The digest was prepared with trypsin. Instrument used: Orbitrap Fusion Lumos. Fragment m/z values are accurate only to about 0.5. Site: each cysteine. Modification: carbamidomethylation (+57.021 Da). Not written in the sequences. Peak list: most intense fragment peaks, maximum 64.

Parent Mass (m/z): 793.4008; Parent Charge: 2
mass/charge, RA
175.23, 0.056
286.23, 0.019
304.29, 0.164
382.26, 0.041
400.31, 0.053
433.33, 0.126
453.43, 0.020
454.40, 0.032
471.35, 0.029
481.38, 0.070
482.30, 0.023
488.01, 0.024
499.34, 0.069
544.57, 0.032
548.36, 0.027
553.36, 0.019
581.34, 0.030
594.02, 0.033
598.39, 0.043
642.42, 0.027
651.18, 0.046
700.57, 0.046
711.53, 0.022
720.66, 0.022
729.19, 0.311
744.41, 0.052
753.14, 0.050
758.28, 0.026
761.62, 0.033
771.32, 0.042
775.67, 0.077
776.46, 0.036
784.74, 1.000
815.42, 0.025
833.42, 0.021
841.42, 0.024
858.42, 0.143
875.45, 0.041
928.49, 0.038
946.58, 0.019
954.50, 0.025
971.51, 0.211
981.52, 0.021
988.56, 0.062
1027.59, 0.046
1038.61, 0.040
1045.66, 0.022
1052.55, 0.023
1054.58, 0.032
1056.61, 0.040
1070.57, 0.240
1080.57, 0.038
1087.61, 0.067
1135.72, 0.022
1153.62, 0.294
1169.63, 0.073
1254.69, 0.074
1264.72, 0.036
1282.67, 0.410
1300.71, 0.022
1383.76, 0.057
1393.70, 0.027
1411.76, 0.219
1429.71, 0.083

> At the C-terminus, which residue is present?
Arginine [R].

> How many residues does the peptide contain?
The peptide is 14 residues long.

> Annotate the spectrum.
175.23 = y1 | 304.29 = y2 | 382.26 = b4-H2O | 400.31 = b4 | 433.33 = y3 | 471.35 = a5 | 481.38 = b5-H2O | 499.34 = b5 | 548.36 = y4 | 581.34 = b6-NH3 | 594.02 = y10(2+) | 598.39 = b6 | 700.57 = y12(2+) | 711.53 = b7 | 729.19 = y13(2+) | 744.41 = y6-NH3 | 784.74 = p-H2O(2+) | 858.42 = y7-NH3 | 875.45 = y7 | 971.51 = y8-NH3 | 988.56 = y8 | 1038.61 = b10 | 1070.57 = y9-NH3 | 1087.61 = y9 | 1135.72 = b11-H2O | 1153.62 = b11 | 1169.63 = y10-NH3 | 1254.69 = a12 | 1264.72 = b12-H2O | 1282.67 = b12 | 1300.71 = y11 | 1383.76 = a13 | 1393.70 = b13-H2O | 1411.76 = b13

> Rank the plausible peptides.
EGVNVVINGRDEER [0.99]